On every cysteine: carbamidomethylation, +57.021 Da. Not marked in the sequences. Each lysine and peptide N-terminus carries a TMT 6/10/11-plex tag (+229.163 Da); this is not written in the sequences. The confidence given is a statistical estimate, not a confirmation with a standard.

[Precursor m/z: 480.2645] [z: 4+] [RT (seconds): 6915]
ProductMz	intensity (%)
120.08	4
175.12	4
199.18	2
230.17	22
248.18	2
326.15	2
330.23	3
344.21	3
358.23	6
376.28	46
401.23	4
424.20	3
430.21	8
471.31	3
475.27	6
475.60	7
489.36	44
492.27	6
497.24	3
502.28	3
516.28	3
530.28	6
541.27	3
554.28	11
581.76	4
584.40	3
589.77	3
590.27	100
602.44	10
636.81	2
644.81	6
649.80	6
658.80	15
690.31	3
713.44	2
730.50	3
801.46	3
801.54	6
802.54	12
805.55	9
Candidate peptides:
1. NGECFRADHLLK (0.99)
Modified residues: only the fixed ones | Molecular formula: C78[13C]8H138N22[15N]2O23S | Precursor error: -0.4 ppm | Share of listed intensity explained: 70% | Bonds covered: 9 of 11 | Organism: Homo sapiens | Precursor neutral mass: 1917.029 Da | Order not fixed by the main ion series: F5-R6, A7-D8
Peak assignments:
ion	m/z
imm F	120.08
whole tag	230.17
b1	344.21
y1	376.28
b2	401.23
y2	489.36
b6++	497.24
a3	502.28
b3	530.28
b8-NH3++	581.76
b8++	590.27
y3	602.44
b9-H2O++	649.80
b9++	658.80
b4	690.31

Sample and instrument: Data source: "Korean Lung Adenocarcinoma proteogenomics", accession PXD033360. The sample analysed here came from Homo sapiens. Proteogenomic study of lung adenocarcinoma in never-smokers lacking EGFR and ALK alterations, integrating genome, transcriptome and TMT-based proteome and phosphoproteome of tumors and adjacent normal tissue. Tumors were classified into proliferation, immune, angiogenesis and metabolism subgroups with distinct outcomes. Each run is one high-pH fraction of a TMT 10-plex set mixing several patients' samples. Cryo-pulverized tissue lysed in 8 M urea, reduced, alkylated, LysC/trypsin digested, TMT 10-plex labelled, high-pH reversed-phase fractionated (24 fractions), nanoLC C18 50 cm, 180 min gradient, Q Exactive DDA HCD. Sample details: material: lung tissue; clinical group: never-smoker lung adenocarcinoma without EGFR or ALK alteration; extract: tryptic peptides, high-pH reversed-phase fraction, global proteome; fraction: 22. Digestion protease: trypsin. Mass spectrometer: Q Exactive. Fragmentation method: HCD.